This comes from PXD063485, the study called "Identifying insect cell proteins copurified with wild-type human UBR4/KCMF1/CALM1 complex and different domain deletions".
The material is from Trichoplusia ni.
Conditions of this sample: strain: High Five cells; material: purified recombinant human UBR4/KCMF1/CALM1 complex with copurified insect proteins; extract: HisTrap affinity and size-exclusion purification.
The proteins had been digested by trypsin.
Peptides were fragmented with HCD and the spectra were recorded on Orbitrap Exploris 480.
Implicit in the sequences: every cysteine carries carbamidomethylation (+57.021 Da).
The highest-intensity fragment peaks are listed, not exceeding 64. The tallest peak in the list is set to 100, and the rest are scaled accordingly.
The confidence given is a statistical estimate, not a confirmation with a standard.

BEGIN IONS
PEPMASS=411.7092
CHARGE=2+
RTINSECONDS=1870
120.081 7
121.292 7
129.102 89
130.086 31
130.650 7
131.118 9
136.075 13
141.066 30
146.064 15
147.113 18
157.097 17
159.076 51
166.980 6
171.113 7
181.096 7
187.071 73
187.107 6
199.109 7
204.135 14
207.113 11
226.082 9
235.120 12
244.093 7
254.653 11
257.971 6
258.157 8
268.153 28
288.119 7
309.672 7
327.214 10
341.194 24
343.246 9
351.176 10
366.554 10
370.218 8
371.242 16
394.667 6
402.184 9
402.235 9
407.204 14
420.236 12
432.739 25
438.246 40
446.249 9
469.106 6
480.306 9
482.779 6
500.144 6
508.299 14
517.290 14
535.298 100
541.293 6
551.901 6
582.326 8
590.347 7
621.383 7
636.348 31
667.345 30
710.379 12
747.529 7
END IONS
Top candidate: GETPPHGK (confident)
Modifications: none
Calculated mass: 821.4032 Da
Error: +0.8 ppm
Explained intensity: 56%
Cleavages seen: 6 of 7
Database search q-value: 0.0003
Protein match: THO complex subunit 1 (LOC113497534, A0A7E5VXS5)
Position in protein: 359-366
Species: Trichoplusia ni
Specificity: one end was not made by the enzyme
Peak assignments: 129.10 y1-H2O | 130.09 y1-NH3 | 147.11 y1 | 159.08 a2 | 171.11 int. TP-CO | 181.10 int. TP-H2O | 187.07 b2 | 187.11 y2-NH3 | 199.11 int. TP | 204.14 y2 | 235.12 int. PH | 268.15 y5^2 | 288.12 b3 | 309.67 y6-H2O^2 | 341.19 y3 | 420.24 y4-H2O | 438.25 y4 | 535.30 y5 | 636.35 y6